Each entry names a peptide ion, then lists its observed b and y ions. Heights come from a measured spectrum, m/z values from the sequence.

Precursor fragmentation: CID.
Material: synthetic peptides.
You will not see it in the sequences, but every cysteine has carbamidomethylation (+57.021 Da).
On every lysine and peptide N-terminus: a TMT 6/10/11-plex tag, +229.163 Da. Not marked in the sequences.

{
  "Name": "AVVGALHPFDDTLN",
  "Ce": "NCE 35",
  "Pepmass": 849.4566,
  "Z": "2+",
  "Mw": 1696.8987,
  "peaks": [[301.207, 4, "b1"], [400.276, 8, "b2"], [439.276, 9, "b7 2+"], [487.803, 2, "b8 2+"], [499.344, 10, "b3"], [556.366, 7, "b4"], [561.337, 10, "b9 2+"], [577.246, 2, "y5"], [618.851, 34, "b10 2+"], [627.403, 30, "b5"], [676.364, 53, "b11 2+"], [724.315, 1, "y6"], [726.888, 32, "b12 2+"], [740.487, 75, "b6"], [783.430, 45, "b13 2+"], [821.368, 56, "y7"], [877.546, 100, "b7"], [958.427, 8, "y8"], [1071.510, 3, "y9"], [1121.667, 1, "b9"], [1142.548, 1, "y10"], [1199.569, 4, "y11"], [1236.694, 1, "b10"], [1298.638, 3, "y12"], [1397.706, 2, "y13"]]
}

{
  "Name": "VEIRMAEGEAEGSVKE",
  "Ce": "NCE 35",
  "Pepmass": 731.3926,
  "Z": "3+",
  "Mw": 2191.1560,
  "peaks": [[253.163, 1, "y2 2+"], [329.239, 9, "b1"], [364.237, 9, "b4 2+"], [429.757, 2, "b5 2+"], [458.281, 33, "b2"], [465.276, 7, "b6 2+"], [474.764, 2, "y7 2+"], [505.318, 27, "y2"], [529.797, 41, "b7 2+"], [558.308, 11, "b8 2+"], [567.796, 3, "y9 2+"], [571.365, 7, "b3"], [604.387, 14, "y3"], [622.829, 62, "b9 2+"], [632.317, 2, "y10 2+"], [658.348, 23, "b10 2+"], [667.836, 7, "y11 2+"], [691.419, 15, "y4"], [722.869, 22, "b11 2+"], [748.440, 52, "y5"], [751.380, 16, "b12 2+"], [794.896, 17, "b13 2+"], [811.406, 5, "y13 2+"], [844.430, 14, "b14 2+"], [858.507, 7, "b5"], [867.948, 100, "y14 2+"], [877.483, 17, "y6"], [929.544, 3, "b6"], [932.470, 22, "y15 2+"], [948.520, 30, "y7"], [1023.059, 4, "b15 2+"], [1058.587, 5, "b7"], [1077.562, 3, "y8"], [1115.608, 2, "b8"], [1134.584, 22, "y9"], [1244.651, 5, "b9"], [1263.627, 2, "y10"], [1315.688, 2, "b10"], [1334.664, 3, "y11"], [1444.730, 4, "b11"], [1465.704, 3, "y12"], [1588.784, 1, "b13"], [1687.852, 2, "b14"]]
}

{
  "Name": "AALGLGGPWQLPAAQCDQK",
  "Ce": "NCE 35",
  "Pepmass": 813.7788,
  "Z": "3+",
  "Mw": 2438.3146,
  "peaks": [[301.207, 2, "b1"], [372.244, 2, "b2"], [376.276, 21, "y1"], [454.229, 5, "y5 2+"], [489.747, 5, "y6 2+"], [504.334, 7, "y2"], [542.350, 7, "b4"], [619.361, 14, "y3"], [655.434, 19, "b5"], [694.364, 10, "y10 2+"], [712.456, 17, "b6"], [769.477, 33, "b7"], [779.392, 24, "y4"], [787.403, 7, "y11 2+"], [835.930, 5, "y12 2+"], [864.440, 5, "y13 2+"], [866.530, 5, "b8"], [907.451, 21, "y5"], [978.004, 2, "y16 2+"], [978.488, 12, "y6"], [1034.546, 2, "y17 2+"], [1049.525, 7, "y7"], [1052.609, 10, "b9"], [1146.578, 100, "y8"], [1180.668, 14, "b10"], [1259.661, 10, "y9"], [1293.752, 43, "b11"], [1461.842, 2, "b13"], [1532.879, 2, "b14"]]
}

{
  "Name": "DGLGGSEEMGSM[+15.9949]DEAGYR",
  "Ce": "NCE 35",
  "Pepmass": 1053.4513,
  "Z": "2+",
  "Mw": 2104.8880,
  "peaks": [[345.197, 32, "b1"], [395.204, 6, "y3"], [402.219, 6, "b2"], [466.241, 34, "y4"], [515.303, 20, "b3"], [572.324, 10, "b4"], [595.283, 100, "y5"], [629.346, 8, "b5"], [710.310, 7, "y6"], [716.378, 6, "b6"], [767.793, 1, "y14 2+"], [796.304, 1, "y15 2+"], [845.420, 31, "b7"], [857.346, 3, "y7"], [881.356, 3, "y17 2+"], [944.378, 4, "y8"], [974.463, 46, "b8"], [1001.399, 13, "y9"], [1105.503, 23, "b9"], [1132.440, 20, "y10"], [1162.525, 11, "b10"], [1249.557, 7, "b11"], [1261.482, 10, "y11"], [1390.525, 1, "y12"], [1396.592, 6, "b12"], [1477.557, 3, "y13"], [1511.619, 44, "b13"], [1534.578, 4, "y14"], [1591.600, 10, "y15"], [1640.662, 14, "b14"], [1704.684, 3, "y16"], [1711.699, 4, "b15"], [1761.705, 27, "y17"], [1768.720, 1, "b16"], [1931.784, 6, "b17"]]
}

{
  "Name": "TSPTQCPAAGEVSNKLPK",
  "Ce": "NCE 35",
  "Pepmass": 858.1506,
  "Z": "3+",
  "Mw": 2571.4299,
  "peaks": [[331.218, 8, "b1"], [376.276, 14, "y1"], [418.250, 14, "b2"], [472.339, 12, "y4 2+"], [473.328, 75, "y2"], [515.303, 1, "b3"], [529.360, 9, "y5 2+"], [586.413, 19, "y3"], [616.350, 6, "b4"], [622.411, 40, "y7 2+"], [686.932, 7, "y8 2+"], [715.443, 23, "y9 2+"], [744.409, 18, "b5"], [750.961, 9, "y10 2+"], [786.480, 4, "y11 2+"], [835.006, 55, "y12 2+"], [904.440, 27, "b6"], [915.021, 26, "y13 2+"], [943.670, 7, "y4"], [979.051, 6, "y14 2+"], [994.020, 58, "b15 2+"], [1001.492, 2, "b7"], [1029.575, 4, "y15 2+"], [1050.562, 100, "b16 2+"], [1057.713, 7, "y5"], [1072.529, 9, "b8"], [1078.101, 56, "y16 2+"], [1099.088, 3, "b17 2+"], [1121.617, 32, "y17 2+"], [1143.567, 10, "b9"], [1144.745, 24, "y6"], [1200.588, 12, "b10"], [1243.814, 5, "y7"], [1329.631, 11, "b11"], [1372.856, 2, "y8"], [1428.699, 7, "b12"], [1429.878, 13, "y9"], [1500.915, 3, "y10"], [1515.731, 3, "b13"], [1571.952, 1, "y11"], [1629.774, 3, "b14"], [1669.005, 3, "y12"]]
}